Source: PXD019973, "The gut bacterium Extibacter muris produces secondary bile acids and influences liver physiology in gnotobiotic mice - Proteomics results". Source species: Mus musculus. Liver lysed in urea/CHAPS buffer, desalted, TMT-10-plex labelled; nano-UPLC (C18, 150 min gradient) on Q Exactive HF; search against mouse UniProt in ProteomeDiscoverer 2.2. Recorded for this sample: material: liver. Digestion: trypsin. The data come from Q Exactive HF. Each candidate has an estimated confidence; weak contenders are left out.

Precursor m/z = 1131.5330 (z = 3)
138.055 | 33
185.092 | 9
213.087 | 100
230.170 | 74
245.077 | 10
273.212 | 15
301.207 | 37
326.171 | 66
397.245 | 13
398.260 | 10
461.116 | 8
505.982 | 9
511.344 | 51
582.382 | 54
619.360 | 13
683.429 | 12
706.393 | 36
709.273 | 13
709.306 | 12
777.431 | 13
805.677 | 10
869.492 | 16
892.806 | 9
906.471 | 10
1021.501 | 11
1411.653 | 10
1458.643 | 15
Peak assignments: y3 619.360, y4 706.393, y5 777.431, y6 906.471, y7 1021.501, y10 1411.653, b1 301.207, b2 398.260, b3 511.344, b4 582.382, b5 683.429, b7 869.492, b12 1458.643, y2-17 245.077, a1 273.212, PD-28 internal 185.092, PD internal 213.087, EVP internal 326.171, DDDD internal 461.116, whole tag 230.170
Candidate: [TMT6plex]-APLATGEDDDDEVPDLVENFDEASK[TMT6plex]NE
ID confidence: confident
Other candidates: none
Modified residues: a TMT 6/10/11-plex tag on the N-terminus and a TMT 6/10/11-plex tag on K25
Molecular formula: C138[13C]8H224N32[15N]2O58
Calculated mass: 3391.5833 Da
Precursor error: -1.8 ppm
Share of listed intensity explained: 85%
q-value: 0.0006
Protein: Transcription factor BTF3 (Btf3, Q64152)
Location: 176-202
Protein's organism: Mus musculus
Specificity: one end was not made by the enzyme